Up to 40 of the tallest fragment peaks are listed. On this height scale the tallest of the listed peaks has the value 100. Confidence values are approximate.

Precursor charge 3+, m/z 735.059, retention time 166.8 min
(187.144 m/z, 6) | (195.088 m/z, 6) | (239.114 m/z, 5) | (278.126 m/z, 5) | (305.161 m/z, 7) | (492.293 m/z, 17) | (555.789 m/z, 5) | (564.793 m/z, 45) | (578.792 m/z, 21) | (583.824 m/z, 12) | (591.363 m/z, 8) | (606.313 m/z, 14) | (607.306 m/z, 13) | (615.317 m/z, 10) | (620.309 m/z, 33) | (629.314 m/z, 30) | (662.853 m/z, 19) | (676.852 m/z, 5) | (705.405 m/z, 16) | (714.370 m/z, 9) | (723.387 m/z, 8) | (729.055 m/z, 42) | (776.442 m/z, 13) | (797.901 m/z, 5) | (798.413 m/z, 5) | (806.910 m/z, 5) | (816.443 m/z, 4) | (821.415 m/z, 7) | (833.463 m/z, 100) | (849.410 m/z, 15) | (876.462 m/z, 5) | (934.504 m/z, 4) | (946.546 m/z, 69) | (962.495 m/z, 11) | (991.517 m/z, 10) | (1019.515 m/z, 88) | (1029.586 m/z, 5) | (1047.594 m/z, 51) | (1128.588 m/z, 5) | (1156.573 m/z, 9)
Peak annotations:
492.29,y4
591.36,y5 +V
705.41,y6 +N
776.44,y7 +A
833.46,y8 +G
946.55,y9 +L
1047.59,y10 +T
849.41,b7
962.50,b8 +L
1019.52,b9 +G
1156.57,b10 +H
578.79,b10^2
629.31,b11^2 +T
714.37,b13^2 +LG
806.91,b15^2 +AN
305.16,y2-NH3
816.44,y8-NH3
1029.59,y10-H2O
583.82,y11-H2O^2
798.41,y15-NH3^2
876.46,y16-NH3^2
620.31,b11-H2O^2
676.85,b12-H2O^2
797.90,b15-H2O^2
821.42,a7
934.50,a8
991.52,a9
729.06,parent-H2O^3
195.09,internal GH
239.11,internal HT
Sequences that fit:
1. YGTLREELGHTLGANVGIFR [0.99]
Modifications: none
Elemental formula: C98H155N29O29
Bond coverage: 10 of 19
Source protein: succinate dehydrogenase (CT2042, Q8KAV9)
Location: 438-457
Measured neutral mass: 2202.155 Da
Stretches of unproven order: Y1-E7, G17-R20

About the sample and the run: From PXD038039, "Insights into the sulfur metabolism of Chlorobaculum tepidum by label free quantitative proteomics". The sample material stems from Chlorobaculum tepidum TLS. Sample conditions: material: whole cell lysate; time: 40 hours post incubation. Proteins were subjected to digestion with trypsin. Fragmented by HCD.